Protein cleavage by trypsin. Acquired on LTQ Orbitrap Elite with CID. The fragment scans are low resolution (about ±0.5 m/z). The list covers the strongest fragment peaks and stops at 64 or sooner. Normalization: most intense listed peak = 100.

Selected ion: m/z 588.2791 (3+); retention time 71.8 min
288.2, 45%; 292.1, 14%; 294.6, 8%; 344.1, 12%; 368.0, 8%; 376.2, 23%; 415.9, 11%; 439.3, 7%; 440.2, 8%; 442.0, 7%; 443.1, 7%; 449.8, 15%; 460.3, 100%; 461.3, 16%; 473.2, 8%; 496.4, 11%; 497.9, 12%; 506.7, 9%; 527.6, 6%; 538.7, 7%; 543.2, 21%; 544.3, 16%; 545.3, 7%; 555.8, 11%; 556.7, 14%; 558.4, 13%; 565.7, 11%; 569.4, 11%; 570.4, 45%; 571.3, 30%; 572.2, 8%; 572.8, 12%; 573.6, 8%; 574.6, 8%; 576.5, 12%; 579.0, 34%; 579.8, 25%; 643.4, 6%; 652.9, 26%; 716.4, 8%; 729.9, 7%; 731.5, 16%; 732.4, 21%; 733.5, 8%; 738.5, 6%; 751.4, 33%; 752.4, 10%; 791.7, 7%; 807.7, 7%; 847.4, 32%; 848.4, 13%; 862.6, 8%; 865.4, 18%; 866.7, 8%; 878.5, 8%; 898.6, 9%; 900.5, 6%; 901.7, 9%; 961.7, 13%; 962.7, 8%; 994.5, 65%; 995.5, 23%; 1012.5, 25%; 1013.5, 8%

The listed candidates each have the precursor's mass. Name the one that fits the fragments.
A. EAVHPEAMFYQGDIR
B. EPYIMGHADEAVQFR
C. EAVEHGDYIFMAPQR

A. The counts of b and y ions that match are 13 for A, 3 for B and 5 for C.

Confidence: near certain
Peaks accounted for: {"288.2": "y2", "460.3": "y4", "294.6": "y5^2", "751.4": "y6", "376.2": "y6^2", "898.6": "y7", "449.8": "y7^2", "732.4": "y12^2", "368.0": "b7^2", "865.4": "b8", "1012.5": "b9", "738.5": "b13^2", "570.4": "y5-H2O", "847.4": "b8-H2O", "994.5": "b9-H2O", "497.9": "b9-H2O^2", "643.4": "b11-H2O^2", "461.3": "y4+i", "752.4": "y6+i", "848.4": "b8-H2O+i", "995.5": "b9-H2O+i", "1013.5": "b9+i"}